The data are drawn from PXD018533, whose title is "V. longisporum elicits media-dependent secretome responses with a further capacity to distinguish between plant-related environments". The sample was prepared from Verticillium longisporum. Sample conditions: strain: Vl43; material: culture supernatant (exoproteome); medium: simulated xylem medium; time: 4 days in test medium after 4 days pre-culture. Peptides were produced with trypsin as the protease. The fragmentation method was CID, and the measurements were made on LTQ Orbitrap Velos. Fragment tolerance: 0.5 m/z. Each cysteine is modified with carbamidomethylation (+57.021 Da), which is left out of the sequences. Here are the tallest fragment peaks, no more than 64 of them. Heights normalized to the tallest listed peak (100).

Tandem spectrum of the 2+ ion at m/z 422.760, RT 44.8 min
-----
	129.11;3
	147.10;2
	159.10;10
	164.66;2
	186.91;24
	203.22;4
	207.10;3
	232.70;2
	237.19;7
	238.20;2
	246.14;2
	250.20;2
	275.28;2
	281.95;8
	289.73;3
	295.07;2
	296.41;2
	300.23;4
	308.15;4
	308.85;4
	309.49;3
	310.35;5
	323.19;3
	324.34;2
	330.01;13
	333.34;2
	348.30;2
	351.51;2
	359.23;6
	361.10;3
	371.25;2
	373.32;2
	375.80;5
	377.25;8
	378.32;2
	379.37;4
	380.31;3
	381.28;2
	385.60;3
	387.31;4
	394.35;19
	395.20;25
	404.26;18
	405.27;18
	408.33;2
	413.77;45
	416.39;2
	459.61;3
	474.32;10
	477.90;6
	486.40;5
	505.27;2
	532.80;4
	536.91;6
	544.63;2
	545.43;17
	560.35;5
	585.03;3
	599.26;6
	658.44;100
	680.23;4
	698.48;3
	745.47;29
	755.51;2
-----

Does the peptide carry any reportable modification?
Nope.

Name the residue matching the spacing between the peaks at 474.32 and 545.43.
The step is 71.11; alanine (A) has residue mass 71.04 and matches it.

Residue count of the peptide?
Residue count: 8.

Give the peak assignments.
129.11 = y1-H2O, 147.10 = y1, 159.10 = a2, 186.91 = b2, 246.14 = y2, 300.23 = b3, 330.01 = y6 2+, 359.23 = y3, 371.25 = b4, 413.77 = p-H2O 2+, 474.32 = y4, 486.40 = b5, 545.43 = y5, 599.26 = b6, 658.44 = y6, 698.48 = b7, 745.47 = y7

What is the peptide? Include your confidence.
VSLADLVK, probability 99%